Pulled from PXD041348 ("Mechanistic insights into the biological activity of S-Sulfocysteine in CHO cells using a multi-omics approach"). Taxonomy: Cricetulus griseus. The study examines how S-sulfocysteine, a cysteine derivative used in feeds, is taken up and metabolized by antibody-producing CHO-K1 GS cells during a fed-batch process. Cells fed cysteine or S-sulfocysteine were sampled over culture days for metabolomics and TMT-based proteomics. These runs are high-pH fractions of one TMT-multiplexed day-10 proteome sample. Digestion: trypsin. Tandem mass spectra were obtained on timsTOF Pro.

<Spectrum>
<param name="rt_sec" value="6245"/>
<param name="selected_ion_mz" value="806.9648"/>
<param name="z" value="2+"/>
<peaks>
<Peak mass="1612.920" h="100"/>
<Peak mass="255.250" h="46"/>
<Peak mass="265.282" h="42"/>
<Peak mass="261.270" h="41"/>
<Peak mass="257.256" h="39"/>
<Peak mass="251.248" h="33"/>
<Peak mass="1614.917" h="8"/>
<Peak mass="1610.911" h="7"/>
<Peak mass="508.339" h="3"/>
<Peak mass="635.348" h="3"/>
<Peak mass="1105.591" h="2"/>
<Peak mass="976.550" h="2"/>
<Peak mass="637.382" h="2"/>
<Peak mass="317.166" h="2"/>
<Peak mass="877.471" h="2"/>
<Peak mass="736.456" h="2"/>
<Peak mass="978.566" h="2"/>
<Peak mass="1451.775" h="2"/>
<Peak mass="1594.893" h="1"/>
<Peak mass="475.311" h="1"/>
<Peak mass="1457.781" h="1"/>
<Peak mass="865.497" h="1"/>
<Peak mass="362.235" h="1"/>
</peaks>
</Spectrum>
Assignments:
362.235,b1
475.311,b2
508.339,y2
635.348,b3
637.382,y3
736.456,y4
865.497,y5
877.471,b5
976.550,b6
978.566,y6
1105.591,b7
1612.920,parent
Top candidate: [TMTpro]-GLC[Carbamidomethyl]LEVEGK[TMTpro]
Probability correct: 0.90
Mods: a TMTpro tag on the N-terminus, carbamidomethylation on C3 and a TMTpro tag on K9
Molecular formula: C58[13C]14H123N13[15N]4O21S
Calculated mass: 1611.9151 Da
Precursor mass error: -0.0 ppm
Protein match: Translationally-controlled tumor protein (Tpt1, A0A8C2MTK2)
Residues: 26-34
Precursor neutral mass: 1611.915 Da
Termini: one end was not made by the enzyme
Order taken from the database: G8-K9